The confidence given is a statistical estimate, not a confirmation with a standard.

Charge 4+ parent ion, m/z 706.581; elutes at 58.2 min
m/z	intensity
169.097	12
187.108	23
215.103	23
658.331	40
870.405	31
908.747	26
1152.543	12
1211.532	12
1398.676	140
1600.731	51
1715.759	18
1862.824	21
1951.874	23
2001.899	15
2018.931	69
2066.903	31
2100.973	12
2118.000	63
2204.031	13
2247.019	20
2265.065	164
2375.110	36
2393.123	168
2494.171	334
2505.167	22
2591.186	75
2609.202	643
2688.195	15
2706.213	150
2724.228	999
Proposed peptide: VDSFTQFTQKM[Oxidation]LDNFYNFASSFAV [0.60]
Observed mass: 2822.295 Da
Peaks accounted for: 187.108 is a2 | 215.103 is b2 | 1152.543 is y10 | 2375.110 is y20 | 2591.186 is y22-H2O | 2609.202 is y22 | 2688.195 is b23-H2O | 2706.213 is b23 | 2724.228 is y23

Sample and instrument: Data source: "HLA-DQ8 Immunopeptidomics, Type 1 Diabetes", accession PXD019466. Species: Homo sapiens. Peptides presented by HLA-DQ8 were immunopurified from one EBV-transformed B lymphoblastoid cell line to identify linear, spliced and modified peptides. The design is a single sample split into HPLC fractions, with no comparison between conditions. Conditions of this sample: material: B lymphoblastoid cells (EBV-transformed), HLA-DQ8 immunopurified peptides; extract: anti-HLA-DQ immunoaffinity, acid elution. Enzyme: none (no digestion step). Tandem mass spectra were obtained on Orbitrap Fusion.